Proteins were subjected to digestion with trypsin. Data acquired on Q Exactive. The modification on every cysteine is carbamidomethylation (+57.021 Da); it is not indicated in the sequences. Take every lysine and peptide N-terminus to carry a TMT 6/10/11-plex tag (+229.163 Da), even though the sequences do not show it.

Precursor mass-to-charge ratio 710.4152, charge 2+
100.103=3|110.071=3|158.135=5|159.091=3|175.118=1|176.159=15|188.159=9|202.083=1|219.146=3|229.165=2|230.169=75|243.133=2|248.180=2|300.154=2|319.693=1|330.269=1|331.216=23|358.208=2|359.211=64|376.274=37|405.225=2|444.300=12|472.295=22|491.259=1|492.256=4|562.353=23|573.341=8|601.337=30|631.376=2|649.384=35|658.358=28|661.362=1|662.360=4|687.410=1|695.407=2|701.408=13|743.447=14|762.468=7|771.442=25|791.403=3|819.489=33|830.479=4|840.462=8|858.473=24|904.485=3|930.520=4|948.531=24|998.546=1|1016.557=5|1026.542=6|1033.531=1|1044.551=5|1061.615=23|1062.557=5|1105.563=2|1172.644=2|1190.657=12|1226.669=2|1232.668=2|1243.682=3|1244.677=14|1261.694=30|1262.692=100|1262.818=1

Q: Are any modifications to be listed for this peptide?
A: No reportable modification.

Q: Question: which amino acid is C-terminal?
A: K, lysine.

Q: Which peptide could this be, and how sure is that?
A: EIEGLSWK
Estimated confidence: 99%

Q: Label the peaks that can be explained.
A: {"159.091": "imm W", "230.169": "intact tag", "243.133": "int. IE", "300.154": "int. IEG", "331.216": "a1", "359.211": "b1", "376.274": "y1", "444.300": "a2", "472.295": "b2", "562.353": "y2", "573.341": "a3", "601.337": "b3", "631.376": "y3-H2O", "649.384": "y3", "658.358": "b4", "701.408": "precursor-H2O 2+", "743.447": "a5", "762.468": "y4", "771.442": "b5", "819.489": "y5", "830.479": "a6", "840.462": "b6-H2O", "858.473": "b6", "930.520": "y6-H2O", "948.531": "y6", "1016.557": "a7", "1026.542": "b7-H2O", "1044.551": "b7", "1061.615": "y7"}

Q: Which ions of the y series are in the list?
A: y1, y2, y3, y4, y5, y6 and y7.